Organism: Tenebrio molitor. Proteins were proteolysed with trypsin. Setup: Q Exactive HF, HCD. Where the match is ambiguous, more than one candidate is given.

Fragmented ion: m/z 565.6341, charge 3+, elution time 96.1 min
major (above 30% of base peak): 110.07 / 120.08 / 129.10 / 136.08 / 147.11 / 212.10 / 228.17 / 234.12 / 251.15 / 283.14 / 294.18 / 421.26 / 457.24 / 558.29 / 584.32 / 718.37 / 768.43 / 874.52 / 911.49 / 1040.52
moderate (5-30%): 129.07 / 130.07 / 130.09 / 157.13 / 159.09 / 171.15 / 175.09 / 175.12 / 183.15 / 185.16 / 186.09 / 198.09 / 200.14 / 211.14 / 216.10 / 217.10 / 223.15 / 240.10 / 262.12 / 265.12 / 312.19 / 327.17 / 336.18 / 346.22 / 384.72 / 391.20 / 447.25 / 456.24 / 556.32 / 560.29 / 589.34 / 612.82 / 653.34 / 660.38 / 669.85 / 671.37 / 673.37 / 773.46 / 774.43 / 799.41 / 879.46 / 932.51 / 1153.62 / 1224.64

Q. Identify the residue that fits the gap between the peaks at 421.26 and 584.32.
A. Peak-to-peak difference 163.06; matches tyrosine (Y), residue mass 163.06.

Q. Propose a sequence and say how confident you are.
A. HLLGYSQQPLTYFK, probability 99%

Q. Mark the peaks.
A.
  129.10 y1-H2O
  120.08 Imm-F
  768.43 y6
  136.08 Imm-Y
  584.32 b5
  110.07 Imm-H
  251.15 b2
  294.18 y2
  147.11 y1
  421.26 b4
  457.24 y3
  558.29 y4
  653.34 b6-H2O
  556.32 a5
  183.15 int PL-CO
  223.15 a2
  312.19 int PLT
  346.22 b3-H2O
  879.46 y7-NH3
  211.14 int PL
  216.10 int SQ
  130.09 y1-NH3
  560.29 b10-H2O++
  384.72 y6++
  265.12 int TY
  799.41 b7
  391.20 b7-H2O++
  327.17 b6-H2O++
  198.09 int SQ-H2O
  336.18 b6++

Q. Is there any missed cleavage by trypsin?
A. None.

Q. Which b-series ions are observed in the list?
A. b2, b4, b5, b6 and b7.

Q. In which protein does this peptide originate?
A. Hexamerin 2 (Q95PI7), residues 388 to 401 (shared; other genes: 2).